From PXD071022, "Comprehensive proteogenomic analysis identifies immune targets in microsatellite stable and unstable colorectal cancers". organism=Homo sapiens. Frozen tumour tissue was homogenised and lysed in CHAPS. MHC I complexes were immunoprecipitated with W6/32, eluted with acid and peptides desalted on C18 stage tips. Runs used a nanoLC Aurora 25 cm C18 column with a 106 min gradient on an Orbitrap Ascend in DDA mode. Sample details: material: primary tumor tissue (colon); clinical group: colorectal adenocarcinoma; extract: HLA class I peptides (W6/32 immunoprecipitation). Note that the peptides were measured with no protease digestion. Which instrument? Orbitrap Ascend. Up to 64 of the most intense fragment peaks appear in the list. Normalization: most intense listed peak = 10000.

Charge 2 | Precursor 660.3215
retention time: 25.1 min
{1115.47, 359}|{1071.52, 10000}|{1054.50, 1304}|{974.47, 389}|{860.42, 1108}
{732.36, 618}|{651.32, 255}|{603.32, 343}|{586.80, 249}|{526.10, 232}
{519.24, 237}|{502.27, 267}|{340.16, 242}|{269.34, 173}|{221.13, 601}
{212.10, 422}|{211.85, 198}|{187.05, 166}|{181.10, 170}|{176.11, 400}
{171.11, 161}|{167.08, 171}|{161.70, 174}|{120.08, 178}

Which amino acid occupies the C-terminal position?
Residue: arginine (R).

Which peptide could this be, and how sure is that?
FTPNQETQAQR
Probability: 99%
Could also be: -

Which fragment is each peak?
immonium F 120.08, int PN 212.10, a2 221.13, int PNQ 340.16, y4 502.27, y10^2+ 586.80, y5 603.32, prec-18^2+ 651.32, y6 732.36, y7 860.42, y8 974.47, y9-17 1054.50, y9 1071.52

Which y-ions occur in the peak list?
y4, y5, y6, y7, y8, y9 and y10.